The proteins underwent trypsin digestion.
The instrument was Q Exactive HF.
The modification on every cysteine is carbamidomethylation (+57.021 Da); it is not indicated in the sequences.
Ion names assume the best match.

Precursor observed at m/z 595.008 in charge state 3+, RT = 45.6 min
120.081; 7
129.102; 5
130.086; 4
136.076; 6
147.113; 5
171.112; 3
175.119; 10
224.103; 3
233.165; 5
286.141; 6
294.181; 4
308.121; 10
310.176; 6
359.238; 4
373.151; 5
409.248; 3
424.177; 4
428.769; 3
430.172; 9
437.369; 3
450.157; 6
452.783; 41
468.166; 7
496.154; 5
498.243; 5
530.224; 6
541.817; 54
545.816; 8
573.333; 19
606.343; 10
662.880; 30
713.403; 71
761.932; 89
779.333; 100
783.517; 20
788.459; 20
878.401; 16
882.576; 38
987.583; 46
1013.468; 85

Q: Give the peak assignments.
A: imm. F 120.081, y1 175.119, a2 233.165, y7(2+) 428.769, y9(2+) 541.817, y10(2+) 606.343, y11(2+) 662.880, y12(2+) 713.403, y13(2+) 761.932

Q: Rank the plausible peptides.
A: IFPTLEPEGIELLRR (high)

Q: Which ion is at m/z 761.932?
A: The m/z 761.932 peak is y13(2+), meaning the last 13 residues (PTLEPEGIELLRR), charge 2+.